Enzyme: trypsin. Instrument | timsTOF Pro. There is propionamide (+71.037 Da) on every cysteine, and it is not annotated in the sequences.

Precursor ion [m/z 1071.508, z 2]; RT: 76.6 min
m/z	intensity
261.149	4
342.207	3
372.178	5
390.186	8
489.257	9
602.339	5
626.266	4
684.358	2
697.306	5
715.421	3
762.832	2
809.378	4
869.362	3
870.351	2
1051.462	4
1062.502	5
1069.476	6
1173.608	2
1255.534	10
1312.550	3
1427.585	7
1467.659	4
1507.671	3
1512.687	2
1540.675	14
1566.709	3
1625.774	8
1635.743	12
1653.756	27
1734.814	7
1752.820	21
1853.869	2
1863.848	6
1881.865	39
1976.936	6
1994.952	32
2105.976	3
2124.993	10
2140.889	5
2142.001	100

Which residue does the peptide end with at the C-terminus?
E, glutamate.

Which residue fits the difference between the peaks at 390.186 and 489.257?
The gap is 99.071, which matches valine (V), residue mass 99.068.

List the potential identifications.
SVHCQAGDTVGEGDLLVELE [very strong, 99%]

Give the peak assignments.
- y2, 261.149
- y3, 390.186
- y4, 489.257
- y5, 602.339
- y6, 715.421
- b5, 626.266
- b6, 697.306
- b8, 869.362
- b10, 1069.476
- b12, 1255.534
- b13, 1312.550
- b14, 1427.585
- b15, 1540.675
- b16, 1653.756
- b17, 1752.820
- b18, 1881.865
- b19, 1994.952
- y3-18, 372.178
- b10-18, 1051.462
- b16-18, 1635.743
- b17-18, 1734.814
- b18-18, 1863.848
- b19-18, 1976.936
- a18, 1853.869
- precursor-18^2, 1062.502
- precursor, 2142.001

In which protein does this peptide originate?
Propionyl-CoA carboxylase alpha chain, mitochondrial (PCCA, P05165), residues 709 to 728.